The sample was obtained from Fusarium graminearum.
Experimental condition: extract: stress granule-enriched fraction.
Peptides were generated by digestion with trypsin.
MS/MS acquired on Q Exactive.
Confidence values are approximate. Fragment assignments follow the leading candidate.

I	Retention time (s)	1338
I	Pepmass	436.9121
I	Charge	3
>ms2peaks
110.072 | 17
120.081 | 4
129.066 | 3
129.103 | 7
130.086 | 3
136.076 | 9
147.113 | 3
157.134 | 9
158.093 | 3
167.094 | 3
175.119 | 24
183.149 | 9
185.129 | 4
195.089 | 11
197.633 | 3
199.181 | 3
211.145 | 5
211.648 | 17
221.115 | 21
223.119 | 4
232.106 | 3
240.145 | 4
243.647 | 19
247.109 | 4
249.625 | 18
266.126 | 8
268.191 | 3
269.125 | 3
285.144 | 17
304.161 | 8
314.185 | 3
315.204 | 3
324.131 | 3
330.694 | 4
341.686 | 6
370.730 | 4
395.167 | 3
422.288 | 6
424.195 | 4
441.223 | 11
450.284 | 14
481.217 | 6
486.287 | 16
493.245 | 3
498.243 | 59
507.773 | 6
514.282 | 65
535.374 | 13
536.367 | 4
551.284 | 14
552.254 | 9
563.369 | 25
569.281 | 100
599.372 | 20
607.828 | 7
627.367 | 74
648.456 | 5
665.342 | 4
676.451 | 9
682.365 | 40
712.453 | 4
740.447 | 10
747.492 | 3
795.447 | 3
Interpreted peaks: y5 at 569.281 | b5 at 627.367 | b4 at 514.282 | y4 at 498.243 | y6 at 682.365 | b5-CH4SO at 563.369 | y1 at 175.119 | y3²⁺ at 221.115 | a5 at 599.372 | y4²⁺ at 249.625 | imm. H at 110.072 | y5²⁺ at 285.144 | a4 at 486.287 | b4-CH4SO at 450.284 | int. GH at 195.089 | y3 at 441.223 | b6 at 740.447 | b6-CH4SO at 676.451 | int. PI-CO at 183.149 | y5-NH3 at 552.254 | int. LA-CO at 157.134 | y2 at 304.161 | int. AGH at 266.126 | y6²⁺ at 341.686 | y4-NH3 at 481.217 | int. PI at 211.145 | int. LA at 185.129 | y3-NH3 at 424.195 | b2-CH4SO at 240.145 | b6²⁺ at 370.730 | a6 at 712.453 | y6-NH3 at 665.342 | y7 at 795.447 | int. AGHE at 395.167 | b5²⁺ at 314.185 | int. GH-CO at 167.094 | int. AG at 129.066 | int. GHE at 324.131 | y1-NH3 at 158.093 | b7-CH4SO at 747.492
Sequence: M(ox)RPILLAGHER (confidence 99%)
Chemical formula: C56H97N19O15S | Protein's organism: Gibberella zeae | Neutral mass: 1307.714 Da | Residues whose order the peaks leave open: M1-I4